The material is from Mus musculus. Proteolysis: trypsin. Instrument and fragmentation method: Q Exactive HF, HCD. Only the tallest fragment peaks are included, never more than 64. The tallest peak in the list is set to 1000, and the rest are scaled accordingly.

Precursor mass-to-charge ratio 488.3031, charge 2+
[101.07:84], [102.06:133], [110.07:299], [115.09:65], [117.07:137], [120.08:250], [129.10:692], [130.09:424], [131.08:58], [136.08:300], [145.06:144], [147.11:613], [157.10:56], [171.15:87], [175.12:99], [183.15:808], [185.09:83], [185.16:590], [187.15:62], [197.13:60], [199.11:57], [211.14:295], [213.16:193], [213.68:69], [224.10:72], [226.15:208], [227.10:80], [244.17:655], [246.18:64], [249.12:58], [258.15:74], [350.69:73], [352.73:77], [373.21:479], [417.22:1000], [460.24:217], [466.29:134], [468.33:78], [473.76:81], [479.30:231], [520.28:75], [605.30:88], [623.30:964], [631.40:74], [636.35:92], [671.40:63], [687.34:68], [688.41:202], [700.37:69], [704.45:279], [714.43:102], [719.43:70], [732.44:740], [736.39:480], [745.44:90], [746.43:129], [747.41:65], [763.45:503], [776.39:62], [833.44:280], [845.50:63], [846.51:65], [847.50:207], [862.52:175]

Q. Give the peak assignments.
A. 732.44 -> b6 | 129.10 -> y1-18 | 244.17 -> y2 | 147.11 -> y1 | 185.16 -> a2 | 763.45 -> y6 | 130.09 -> y1-17 | 136.08 -> imm. Y | 704.45 -> a6 | 479.30 -> prec-18^2+ | 226.15 -> b4-17^2+ | 213.16 -> b2 | 862.52 -> y7 | 746.43 -> y6-17 | 714.43 -> b6-18 | 745.44 -> y6-18 | 468.33 -> b4 | 520.28 -> int. VRYT | 631.40 -> b5 | 845.50 -> y7-17

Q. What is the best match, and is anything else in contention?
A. LVVRYTPK
Probability correct: 99%
Next best: nothing close